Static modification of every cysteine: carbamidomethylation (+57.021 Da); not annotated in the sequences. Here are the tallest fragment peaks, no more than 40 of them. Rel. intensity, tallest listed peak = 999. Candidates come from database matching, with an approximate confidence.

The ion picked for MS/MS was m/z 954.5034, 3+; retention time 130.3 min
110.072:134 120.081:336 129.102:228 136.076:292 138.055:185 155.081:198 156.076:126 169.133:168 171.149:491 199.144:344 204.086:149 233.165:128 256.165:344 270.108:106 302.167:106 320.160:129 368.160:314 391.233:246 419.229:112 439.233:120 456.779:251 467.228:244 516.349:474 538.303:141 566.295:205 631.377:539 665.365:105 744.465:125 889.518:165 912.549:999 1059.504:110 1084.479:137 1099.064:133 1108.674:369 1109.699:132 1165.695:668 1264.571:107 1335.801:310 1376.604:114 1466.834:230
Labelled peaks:
  120.081 imm(F)
  129.102 y1-H2O
  136.076 imm(Y)
  155.081 GP internal
  171.149 a2
  199.144 b2
  256.165 b3
  320.160 VGY internal
  368.160 GYF internal
  391.233 a4
  419.229 b4
  456.779 y9++
  467.228 VGYF internal
  516.349 y5
  538.303 a5
  566.295 b5
  631.377 y6
  665.365 b6
  744.465 y7
  889.518 y18++
  912.549 y9
  1084.479 b10
  1099.064 y22++
  1108.674 y11
  1165.695 y12
  1264.571 b12-H2O
  1335.801 y14
  1466.834 y15
Proposed sequence: VVGYFVSGCDPTIMGIGPVPAIN[Deamidated]GALKK
How sure: secure, 99%
Not ruled out: none
PTMs: deamidation on N23
Chemical formula: C130H209N31O37S2
Calculated monoisotopic mass: 2860.4867 Da
Mass error: +0.6 ppm
Intensity explained: 84%
Protein match: 3-ketoacyl-CoA thiolase, mitochondrial (Acaa2, Q8BWT1)
Position in protein: 279-306
Precursor neutral mass: 2860.488 Da
Residues the ladder does not order: S7-D10, P11-I13, G15-I16, P18-V19, P20-A21, G24-K28

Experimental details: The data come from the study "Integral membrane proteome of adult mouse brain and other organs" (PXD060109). The sample material stems from Mus musculus. Sample details: genotype: wild type; material: kidney; extract: integral membrane fraction (carbonate-extracted); time: adult. Protease: trypsin.